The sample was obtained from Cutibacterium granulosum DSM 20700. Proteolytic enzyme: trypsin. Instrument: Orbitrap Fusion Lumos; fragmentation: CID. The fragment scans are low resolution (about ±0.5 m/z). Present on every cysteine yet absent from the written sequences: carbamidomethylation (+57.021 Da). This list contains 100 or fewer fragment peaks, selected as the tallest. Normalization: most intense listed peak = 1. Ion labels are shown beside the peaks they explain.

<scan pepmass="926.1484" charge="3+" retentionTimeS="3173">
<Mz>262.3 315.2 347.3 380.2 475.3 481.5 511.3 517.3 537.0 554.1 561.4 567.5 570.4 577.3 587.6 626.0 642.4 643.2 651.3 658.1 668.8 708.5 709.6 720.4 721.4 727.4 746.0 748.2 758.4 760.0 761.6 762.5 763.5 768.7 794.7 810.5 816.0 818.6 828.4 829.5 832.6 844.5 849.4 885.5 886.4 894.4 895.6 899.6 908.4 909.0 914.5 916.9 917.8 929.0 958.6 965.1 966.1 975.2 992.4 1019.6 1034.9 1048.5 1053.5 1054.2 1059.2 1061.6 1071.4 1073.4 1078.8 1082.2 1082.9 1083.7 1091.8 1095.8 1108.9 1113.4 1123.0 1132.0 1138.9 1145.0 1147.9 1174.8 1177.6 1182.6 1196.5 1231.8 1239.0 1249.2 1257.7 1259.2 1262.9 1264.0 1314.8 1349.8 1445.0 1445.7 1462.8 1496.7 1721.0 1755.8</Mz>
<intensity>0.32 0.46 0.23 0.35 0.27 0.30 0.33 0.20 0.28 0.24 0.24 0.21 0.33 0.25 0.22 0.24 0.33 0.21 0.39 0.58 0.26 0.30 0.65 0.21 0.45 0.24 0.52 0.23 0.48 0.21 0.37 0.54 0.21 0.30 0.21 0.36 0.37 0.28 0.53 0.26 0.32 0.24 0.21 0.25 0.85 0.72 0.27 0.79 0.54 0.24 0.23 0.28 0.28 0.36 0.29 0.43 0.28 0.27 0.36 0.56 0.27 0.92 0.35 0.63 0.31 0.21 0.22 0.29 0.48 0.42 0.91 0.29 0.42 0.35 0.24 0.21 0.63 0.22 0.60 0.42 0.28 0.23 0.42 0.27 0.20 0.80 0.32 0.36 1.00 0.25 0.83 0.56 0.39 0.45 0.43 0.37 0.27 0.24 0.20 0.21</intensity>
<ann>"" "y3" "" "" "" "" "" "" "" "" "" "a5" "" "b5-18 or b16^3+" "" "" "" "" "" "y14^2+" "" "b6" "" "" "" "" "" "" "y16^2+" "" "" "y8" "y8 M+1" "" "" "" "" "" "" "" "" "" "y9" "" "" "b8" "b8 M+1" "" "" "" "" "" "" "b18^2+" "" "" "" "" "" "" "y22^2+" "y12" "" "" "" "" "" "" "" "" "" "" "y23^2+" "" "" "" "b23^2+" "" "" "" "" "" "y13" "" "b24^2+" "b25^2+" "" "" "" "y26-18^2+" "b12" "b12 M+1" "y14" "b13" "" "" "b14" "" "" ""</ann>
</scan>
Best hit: LKSEHLADVVVASIHEGAASGGDFAPAK [0.99]
Chemical formula: C122H194N34O40
Error: +1.5 ppm
Matched intensity: 30%
Protein: 5'-nucleotidase (H641_02613, U1F175)
Protein positions: 282-309
Taxon: Cutibacterium granulosum
Measured neutral mass: 2775.423 Da
Stretches of unproven order: L1-H5, A7-D8, V9-A12, G17-A18, G21-D23, P26-K28